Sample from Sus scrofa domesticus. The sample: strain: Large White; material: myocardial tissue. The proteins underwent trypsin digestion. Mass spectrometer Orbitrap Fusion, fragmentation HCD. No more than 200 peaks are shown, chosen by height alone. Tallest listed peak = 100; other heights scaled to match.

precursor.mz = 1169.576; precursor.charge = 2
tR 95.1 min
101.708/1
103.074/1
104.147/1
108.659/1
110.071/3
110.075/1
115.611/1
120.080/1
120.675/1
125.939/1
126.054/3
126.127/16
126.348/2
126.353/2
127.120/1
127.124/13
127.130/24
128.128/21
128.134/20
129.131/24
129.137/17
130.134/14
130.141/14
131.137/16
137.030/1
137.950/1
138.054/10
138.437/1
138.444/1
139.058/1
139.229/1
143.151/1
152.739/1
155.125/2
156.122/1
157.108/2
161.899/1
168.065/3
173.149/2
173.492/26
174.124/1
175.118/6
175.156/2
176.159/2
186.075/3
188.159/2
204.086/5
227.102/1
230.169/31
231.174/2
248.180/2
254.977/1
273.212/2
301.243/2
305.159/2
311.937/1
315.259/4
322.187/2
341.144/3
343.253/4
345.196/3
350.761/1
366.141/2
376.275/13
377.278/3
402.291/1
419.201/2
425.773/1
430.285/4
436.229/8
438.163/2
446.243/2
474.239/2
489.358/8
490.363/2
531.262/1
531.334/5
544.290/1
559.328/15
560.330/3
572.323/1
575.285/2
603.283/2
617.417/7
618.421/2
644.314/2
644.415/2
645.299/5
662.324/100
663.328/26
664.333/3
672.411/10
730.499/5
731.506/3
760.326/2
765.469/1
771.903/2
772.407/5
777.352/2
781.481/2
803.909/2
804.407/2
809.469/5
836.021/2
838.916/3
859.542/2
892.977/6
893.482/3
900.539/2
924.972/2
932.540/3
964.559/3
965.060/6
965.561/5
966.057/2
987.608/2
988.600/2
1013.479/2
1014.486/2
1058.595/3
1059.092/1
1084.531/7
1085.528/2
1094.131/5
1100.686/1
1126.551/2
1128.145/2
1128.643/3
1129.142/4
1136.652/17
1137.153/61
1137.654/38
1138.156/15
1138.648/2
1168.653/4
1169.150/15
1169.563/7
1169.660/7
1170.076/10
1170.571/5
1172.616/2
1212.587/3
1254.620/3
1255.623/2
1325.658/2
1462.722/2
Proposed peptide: (tmt)-LSELHC(cam)DQLHVDPENFR
Confidence: very high, 99%
Mods: a TMT 6/10/11-plex tag on the N-terminus and carbamidomethylation on C6
Molecular formula: C98[13C]4H157N28[15N]O32S
Calculated mass: 2337.1375 Da
Measured neutral mass: 2337.137 Da
Residues the ladder does not order: C6-D7, P13-E14
Peak assignments: 175.118 y1 | 322.187 y2 | 436.229 y3 | 662.324 y5 | 777.352 y6 | 1013.479 y8 | 1126.551 y9 | 1254.620 y10 | 343.253 b1 | 430.285 b2 | 559.328 b3 | 672.411 b4 | 809.469 b5 | 1084.531 b7 | 1212.587 b8 | 1325.658 b9 | 1462.722 b10 | 838.916 b12++ | 157.108 y1-H2O | 305.159 y2-NH3 | 419.201 y3-NH3 | 644.314 y5-H2O | 645.299 y5-NH3 | 760.326 y6-NH3 | 315.259 a1 | 402.291 a2 | 531.334 a3 | 644.415 a4 | 227.102 int(PE) | 341.144 int(PEN) | 110.071 imm. H | 120.080 imm. F | 230.169 whole tag | 126.127 reporter ion | 127.120 reporter ion | 127.124 reporter ion | 127.130 reporter ion | 128.128 reporter ion | 128.134 reporter ion | 129.131 reporter ion | 129.137 reporter ion | 130.134 reporter ion | 130.141 reporter ion | 131.137 reporter ion | 231.174 whole tag isotope | 560.330 b3 isotope | 663.328 y5 isotope | 664.333 y5 2nd isotope | 1014.486 y8 isotope | 1085.528 b7 isotope | 1255.623 y10 isotope
Probable co-eluting peptide: (tmt)-DEEK(tmt)M(ox)ELQEIQLK(tmt) (2+, m/z 1168.65): 376.275 y1 | 474.239 b2 | 489.358 y2 | 603.283 b3 | 617.417 y3 | 730.499 y4 | 859.542 y5 | 987.608 y6 | 1100.686 y7